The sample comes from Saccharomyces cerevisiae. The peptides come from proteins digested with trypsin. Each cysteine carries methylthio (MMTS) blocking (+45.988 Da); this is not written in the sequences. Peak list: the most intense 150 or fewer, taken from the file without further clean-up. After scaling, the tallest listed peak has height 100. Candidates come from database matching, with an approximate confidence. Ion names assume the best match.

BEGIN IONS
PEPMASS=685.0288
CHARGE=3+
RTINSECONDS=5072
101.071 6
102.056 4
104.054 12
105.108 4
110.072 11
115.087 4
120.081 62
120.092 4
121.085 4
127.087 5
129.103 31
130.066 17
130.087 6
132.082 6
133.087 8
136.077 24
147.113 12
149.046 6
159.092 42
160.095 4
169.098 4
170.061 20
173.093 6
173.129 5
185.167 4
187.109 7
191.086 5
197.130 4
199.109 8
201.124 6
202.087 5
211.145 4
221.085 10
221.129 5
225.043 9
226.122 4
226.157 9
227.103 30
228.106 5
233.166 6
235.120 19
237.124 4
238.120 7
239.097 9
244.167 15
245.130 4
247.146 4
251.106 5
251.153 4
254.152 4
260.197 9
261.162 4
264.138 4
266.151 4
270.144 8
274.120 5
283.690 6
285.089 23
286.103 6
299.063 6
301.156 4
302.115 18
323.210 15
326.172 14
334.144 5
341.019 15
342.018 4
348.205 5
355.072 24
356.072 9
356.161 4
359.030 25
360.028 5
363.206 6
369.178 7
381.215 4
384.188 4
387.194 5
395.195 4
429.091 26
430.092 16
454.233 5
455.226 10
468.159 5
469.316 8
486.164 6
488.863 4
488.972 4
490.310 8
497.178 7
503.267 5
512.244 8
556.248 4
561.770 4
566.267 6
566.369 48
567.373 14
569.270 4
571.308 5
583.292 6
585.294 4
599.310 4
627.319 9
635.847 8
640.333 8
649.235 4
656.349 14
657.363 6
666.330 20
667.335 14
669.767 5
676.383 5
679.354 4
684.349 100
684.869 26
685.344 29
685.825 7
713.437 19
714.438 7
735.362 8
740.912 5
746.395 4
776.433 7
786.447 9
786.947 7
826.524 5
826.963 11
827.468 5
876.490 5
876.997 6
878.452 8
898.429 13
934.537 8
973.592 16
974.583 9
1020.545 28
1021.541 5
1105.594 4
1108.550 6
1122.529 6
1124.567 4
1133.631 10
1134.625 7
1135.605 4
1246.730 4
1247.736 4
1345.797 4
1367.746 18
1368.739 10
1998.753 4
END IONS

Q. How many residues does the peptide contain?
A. It contains 19 residues.

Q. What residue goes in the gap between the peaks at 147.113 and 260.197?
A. That is a gap of 113.084, so it matches leucine or isoleucine (L/I) (residue mass 113.084).

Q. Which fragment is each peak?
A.
104.054	M immonium
110.072	H immonium
129.103	y1-H2O
130.087	y1-NH3
147.113	y1
159.092	W immonium
160.095	W immonium M+1
260.197	y2
274.120	a2
302.115	b2
348.205	int LPH
490.310	y4
635.847	y12++
676.383	y6
679.354	precursor-NH3+++
740.912	y14++
776.433	y15++
826.963	y16++
827.468	y16++ M+1
876.490	y8
1020.545	y10
1021.541	y10 M+1
1133.631	y11
1134.625	y11 M+1
1367.746	y13
1368.739	y13 M+1

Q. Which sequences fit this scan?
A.
1. WDVTALPHIGSTVADMVIK | 99%

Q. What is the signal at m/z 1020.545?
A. m/z: 1020.545 | Ion: y10 | Description: the last 10 residues (GSTVADMVIK), charge 1+

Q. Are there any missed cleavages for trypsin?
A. No site was missed.

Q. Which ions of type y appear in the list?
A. y1, y2, y4, y6, y8, y10, y11, y12, y13, y14, y15 and y16.